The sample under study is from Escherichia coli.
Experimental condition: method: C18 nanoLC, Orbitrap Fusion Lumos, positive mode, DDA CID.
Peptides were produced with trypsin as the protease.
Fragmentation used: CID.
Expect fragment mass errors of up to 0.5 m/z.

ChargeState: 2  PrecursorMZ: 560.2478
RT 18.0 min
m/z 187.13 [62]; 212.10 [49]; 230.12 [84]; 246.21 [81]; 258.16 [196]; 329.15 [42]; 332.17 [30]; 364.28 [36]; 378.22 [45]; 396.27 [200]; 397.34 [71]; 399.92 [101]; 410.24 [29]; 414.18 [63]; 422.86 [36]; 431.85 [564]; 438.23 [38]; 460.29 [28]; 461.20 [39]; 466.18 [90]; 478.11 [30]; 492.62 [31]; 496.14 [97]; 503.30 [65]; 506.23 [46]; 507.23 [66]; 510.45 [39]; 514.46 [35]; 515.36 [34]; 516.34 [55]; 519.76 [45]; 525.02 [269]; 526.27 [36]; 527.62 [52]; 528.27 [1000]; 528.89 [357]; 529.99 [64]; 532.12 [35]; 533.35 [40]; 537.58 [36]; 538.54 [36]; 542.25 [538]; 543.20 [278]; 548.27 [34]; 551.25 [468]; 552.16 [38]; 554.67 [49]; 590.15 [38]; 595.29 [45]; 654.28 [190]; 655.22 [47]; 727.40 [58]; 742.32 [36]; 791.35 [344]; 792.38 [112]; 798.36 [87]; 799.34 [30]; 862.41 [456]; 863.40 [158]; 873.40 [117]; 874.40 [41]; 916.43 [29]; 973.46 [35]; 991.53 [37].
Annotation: 378.22 [y4]; 654.28 [y6 +EM(ox)]; 791.35 [y7 +H]; 396.27 [y7++]; 862.41 [y8 +A]; 431.85 [y8++]; 525.02 [y9++ +W]; 258.16 [b2 +AW]; 329.15 [b3 +A]; 466.18 [b4 +H]; 595.29 [b5 +E]; 742.32 [b6 +M(ox)]; 916.43 [b8 +SS]; 973.46 [b9 +G]; 187.13 [y2-NH3]; 507.23 [y5-H2O]; 230.12 [a2]; 438.23 [a4]; 551.25 [precursor-H2O++]; 655.22 [y6 13C]; 792.38 [y7 13C]; 863.40 [y8 13C]
Ranking:
  AWAHEM(ox)SSGK (prob. 99%)
Molecular formula: C47H70N14O16S; Monoisotopic mass: 1118.4815 Da; Precursor error: -0.4 ppm; Backbone bonds with an ion: 8 of 9; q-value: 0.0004; Taxon: Escherichia coli; Measured neutral mass: 1118.481 Da; Peptide ends: one end was not made by the enzyme; Order taken from the database: none